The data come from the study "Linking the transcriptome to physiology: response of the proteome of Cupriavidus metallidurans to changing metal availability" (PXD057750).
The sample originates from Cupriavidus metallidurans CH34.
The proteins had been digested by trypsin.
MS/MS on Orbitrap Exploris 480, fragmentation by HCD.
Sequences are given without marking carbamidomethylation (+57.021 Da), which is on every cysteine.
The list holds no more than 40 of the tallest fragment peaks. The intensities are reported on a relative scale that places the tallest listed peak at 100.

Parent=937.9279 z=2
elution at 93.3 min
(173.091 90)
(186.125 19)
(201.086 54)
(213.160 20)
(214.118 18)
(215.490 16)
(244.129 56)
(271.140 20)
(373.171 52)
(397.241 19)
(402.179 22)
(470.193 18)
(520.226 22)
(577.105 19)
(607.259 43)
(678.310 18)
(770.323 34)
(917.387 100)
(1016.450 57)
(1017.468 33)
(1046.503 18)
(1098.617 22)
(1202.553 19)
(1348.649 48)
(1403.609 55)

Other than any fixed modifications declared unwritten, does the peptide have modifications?
No, none to report.

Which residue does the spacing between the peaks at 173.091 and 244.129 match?
gap=71.038; residue=alanine (A); residue mass=71.037

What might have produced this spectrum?
TAAEVSNWVFYSDEEK, probability 0.99

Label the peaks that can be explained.
520.226  y(4)
607.259  y(5) +S
770.323  y(6) +Y
917.387  y(7) +F
1016.450  y(8) +V
1202.553  y(9) +W
1403.609  y(11) +SN
173.091  b(2) +TA
244.129  b(3) +A
373.171  b(4) +E
201.086  internal-AE

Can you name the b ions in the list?
b2, b3 and b4.

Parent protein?
DUF1289 domain-containing protein (Rmet_1581, Q1LN12), residues 49 to 64.

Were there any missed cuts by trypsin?
No, none.

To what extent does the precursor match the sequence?
+2.3 ppm, based on a calculated m/z of 937.9258.